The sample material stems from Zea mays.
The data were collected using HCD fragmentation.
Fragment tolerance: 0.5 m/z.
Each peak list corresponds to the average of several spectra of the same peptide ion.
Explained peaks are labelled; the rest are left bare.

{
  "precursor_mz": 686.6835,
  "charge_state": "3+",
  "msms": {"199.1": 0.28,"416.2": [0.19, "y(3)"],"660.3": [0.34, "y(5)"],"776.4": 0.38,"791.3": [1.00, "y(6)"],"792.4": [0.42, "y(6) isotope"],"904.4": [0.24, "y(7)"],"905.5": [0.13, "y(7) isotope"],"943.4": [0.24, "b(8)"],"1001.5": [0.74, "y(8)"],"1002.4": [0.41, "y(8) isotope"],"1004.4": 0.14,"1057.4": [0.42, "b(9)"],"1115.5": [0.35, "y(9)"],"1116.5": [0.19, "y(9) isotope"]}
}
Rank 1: KTMEINPENPIMDELRK, 0.90
PTMs: none | Formula: C87H148N24O29S2 | Theoretical neutral mass: 2057.0285 Da | Residues the ladder does not order: K1-E8, D13-E14, L15-K17